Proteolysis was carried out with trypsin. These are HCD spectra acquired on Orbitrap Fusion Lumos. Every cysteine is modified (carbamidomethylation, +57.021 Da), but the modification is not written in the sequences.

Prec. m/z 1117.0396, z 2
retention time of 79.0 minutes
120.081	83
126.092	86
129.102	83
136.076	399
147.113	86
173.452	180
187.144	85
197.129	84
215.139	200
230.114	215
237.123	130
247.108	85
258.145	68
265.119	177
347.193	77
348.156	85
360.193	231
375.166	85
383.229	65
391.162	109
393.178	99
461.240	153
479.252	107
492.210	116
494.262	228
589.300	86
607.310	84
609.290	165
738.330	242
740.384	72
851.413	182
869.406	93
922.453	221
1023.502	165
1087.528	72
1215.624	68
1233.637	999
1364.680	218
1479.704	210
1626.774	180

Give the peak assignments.
y1 = 147.113 | y3 = 347.193 | y4 = 494.262 | y5 = 609.290 | y6 = 738.330 | y7 = 851.413 | y8 = 922.453 | y9 = 1023.502 | y11 = 1233.637 | y12 = 1364.680 | y13 = 1479.704 | y14 = 1626.774 | b2 = 215.139 | b4 = 479.252 | b5 = 607.310 | b7 = 869.406 | y1-H2O = 129.102 | y2-H2O = 258.145 | y11-H2O = 1215.624 | b2-H2O = 197.129 | b3-H2O = 360.193 | b4-H2O = 461.240 | b5-H2O = 589.300 | a2 = 187.144 | TQ internal = 230.114 | TY-CO internal = 237.123 | TY-H2O internal = 247.108 | TY internal = 265.119 | FAE internal = 348.156 | YTQ-H2O internal = 375.166 | PLTA internal = 383.229 | QFD internal = 391.162 | YTQ internal = 393.178 | TQFD internal = 492.210 | Imm-F = 120.081 | Imm-Y = 136.076

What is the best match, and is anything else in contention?
* LTYTQFDMPLTAIEDFAEK: very high, 99%